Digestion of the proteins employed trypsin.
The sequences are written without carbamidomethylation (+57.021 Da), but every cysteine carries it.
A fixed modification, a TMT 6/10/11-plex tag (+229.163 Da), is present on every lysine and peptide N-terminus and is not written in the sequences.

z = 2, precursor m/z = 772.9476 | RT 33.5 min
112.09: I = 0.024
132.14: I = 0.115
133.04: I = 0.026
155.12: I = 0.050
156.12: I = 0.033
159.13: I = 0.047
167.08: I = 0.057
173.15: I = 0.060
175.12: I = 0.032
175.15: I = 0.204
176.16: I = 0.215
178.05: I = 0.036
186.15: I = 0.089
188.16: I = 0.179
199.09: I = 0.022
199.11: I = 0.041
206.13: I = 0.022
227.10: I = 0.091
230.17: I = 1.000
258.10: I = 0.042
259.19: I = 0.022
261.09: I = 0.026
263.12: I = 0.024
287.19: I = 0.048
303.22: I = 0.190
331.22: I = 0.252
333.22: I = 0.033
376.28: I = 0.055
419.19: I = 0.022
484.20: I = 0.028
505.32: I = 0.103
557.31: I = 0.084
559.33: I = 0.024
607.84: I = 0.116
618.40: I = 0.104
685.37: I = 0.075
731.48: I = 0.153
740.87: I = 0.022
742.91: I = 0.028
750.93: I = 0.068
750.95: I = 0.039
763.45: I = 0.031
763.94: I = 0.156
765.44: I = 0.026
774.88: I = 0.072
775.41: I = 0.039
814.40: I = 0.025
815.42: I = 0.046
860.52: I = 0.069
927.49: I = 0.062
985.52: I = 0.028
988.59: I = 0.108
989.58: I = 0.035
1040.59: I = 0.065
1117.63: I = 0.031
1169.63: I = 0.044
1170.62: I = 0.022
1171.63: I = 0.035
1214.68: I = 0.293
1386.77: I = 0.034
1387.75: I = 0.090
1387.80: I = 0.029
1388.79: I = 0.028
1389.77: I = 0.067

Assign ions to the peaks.
* 230.17 = whole tag
* 1214.68 = y8
* 331.22 = b1
* 303.22 = a1
* 763.94 = prec-H2O²⁺
* 731.48 = y4
* 607.84 = y8²⁺
* 988.59 = y6
* 618.40 = y3
* 505.32 = y2
* 557.31 = b3
* 685.37 = b4
* 860.52 = y5
* 1040.59 = b7
* 927.49 = b6
* 376.28 = y1
* 1169.63 = b8
* 1117.63 = y7
* 484.20 = int. PEQE
* 814.40 = b5
* 559.33 = y7²⁺

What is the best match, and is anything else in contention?
TPEQELLEK, 99%

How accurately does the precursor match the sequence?
That is an error of -3.7 ppm, since the calculated m/z is 772.9504.

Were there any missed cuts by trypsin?
None were missed.